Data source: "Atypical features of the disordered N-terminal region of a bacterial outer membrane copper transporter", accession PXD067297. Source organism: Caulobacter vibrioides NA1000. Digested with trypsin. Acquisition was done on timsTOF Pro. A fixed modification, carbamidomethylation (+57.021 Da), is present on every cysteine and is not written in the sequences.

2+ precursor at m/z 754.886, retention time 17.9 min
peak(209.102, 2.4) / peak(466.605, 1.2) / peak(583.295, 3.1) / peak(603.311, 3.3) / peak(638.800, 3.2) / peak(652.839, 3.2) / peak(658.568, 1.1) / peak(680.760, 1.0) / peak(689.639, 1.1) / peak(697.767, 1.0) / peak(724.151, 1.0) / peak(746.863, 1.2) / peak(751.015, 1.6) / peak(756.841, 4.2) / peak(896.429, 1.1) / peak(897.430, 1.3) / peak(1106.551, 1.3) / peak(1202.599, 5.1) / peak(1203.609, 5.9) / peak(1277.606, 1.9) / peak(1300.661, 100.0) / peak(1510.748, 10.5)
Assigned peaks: y5 at 583.295, y8 at 896.429, y10 at 1106.551, y11 at 1203.609, y12 at 1300.661, b2 at 209.102, b12++ at 603.311
Peptide: HAPPPIPTDHAAER
Assignment confidence: 0.90
Mods: none | Molecular formula: C66H101N21O20 | Explained intensity: 75% | Source protein: Copper resistance protein B (CCNA_01016, A0A0H3C699) | Location: 74-87 | Taxon: Caulobacter vibrioides | Residues whose order the peaks leave open: H1-A2, P5-I6, P7-D9, H10-A12, E13-R14